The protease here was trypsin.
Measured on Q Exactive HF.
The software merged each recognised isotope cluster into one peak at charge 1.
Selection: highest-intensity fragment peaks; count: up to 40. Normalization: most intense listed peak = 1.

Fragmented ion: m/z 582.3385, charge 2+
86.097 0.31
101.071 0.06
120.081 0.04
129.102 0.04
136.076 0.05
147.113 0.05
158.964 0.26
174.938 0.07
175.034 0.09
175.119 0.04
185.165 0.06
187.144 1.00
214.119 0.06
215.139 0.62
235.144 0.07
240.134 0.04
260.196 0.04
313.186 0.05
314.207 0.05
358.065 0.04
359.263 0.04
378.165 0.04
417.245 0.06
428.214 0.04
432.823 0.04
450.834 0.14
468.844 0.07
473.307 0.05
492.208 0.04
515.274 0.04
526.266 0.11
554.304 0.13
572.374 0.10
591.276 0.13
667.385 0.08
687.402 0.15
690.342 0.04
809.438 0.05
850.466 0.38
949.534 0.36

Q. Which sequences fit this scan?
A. TLVYDVNVIK
Probability correct: 99%
Close rivals: -

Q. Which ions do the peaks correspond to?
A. {"y1": 147.113, "y2": 260.196, "y3": 359.263, "y4": 473.307, "y5": 572.374, "y6": 687.402, "y7": 850.466, "y8": 949.534, "b2": 215.139, "b3": 314.207, "y1-H2O": 129.102, "a2": 187.144, "int. VN": 214.119, "int. VNV": 313.186, "int. VYD": 378.165, "int. DVNV": 428.214, "int. YDVN": 492.208, "imm. L/I": 86.097, "imm. Y": 136.076}

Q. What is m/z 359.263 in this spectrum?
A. That's y3 at m/z 359.263, in other words the last 3 residues (VIK), charge 1+.